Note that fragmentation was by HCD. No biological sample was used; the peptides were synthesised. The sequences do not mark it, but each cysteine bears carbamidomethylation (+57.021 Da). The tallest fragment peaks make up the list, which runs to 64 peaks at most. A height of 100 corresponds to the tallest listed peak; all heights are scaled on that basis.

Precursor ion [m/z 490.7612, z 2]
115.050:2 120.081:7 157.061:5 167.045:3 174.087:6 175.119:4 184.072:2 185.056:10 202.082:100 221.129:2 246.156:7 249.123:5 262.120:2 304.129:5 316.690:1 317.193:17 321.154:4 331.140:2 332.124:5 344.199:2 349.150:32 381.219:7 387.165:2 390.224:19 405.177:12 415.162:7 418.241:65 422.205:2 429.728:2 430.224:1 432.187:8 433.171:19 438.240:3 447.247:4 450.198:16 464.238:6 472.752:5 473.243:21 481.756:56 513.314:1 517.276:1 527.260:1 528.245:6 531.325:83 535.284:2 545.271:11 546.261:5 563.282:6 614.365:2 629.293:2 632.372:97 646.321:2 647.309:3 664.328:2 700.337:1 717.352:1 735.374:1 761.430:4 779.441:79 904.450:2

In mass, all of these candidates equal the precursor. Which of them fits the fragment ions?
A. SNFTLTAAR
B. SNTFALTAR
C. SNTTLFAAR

It is A, SNFTLTAAR.

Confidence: confident, 99%
Ion assignments:
120.081  imm F
174.087  a2
175.119  y1
184.072  b2-H2O
185.056  b2-NH3
202.082  b2
221.129  int. FT-CO
246.156  y2
249.123  int. FT
262.120  int. NF
316.690  y6(2+)
317.193  y3
321.154  a3
331.140  b3-H2O
332.124  b3-NH3
349.150  b3
381.219  y7-H2O(2+)
390.224  y7(2+)
418.241  y4
422.205  a4
432.187  b4-H2O
433.171  b4-NH3
438.240  y8-H2O(2+)
447.247  y8(2+)
450.198  b4
481.756  precursor-H2O(2+)
513.314  y5-H2O
531.325  y5
535.284  a5
545.271  b5-H2O
546.261  b5-NH3
563.282  b5
614.365  y6-H2O
632.372  y6
646.321  b6-H2O
647.309  b6-NH3
664.328  b6
717.352  b7-H2O
735.374  b7
761.430  y7-H2O
779.441  y7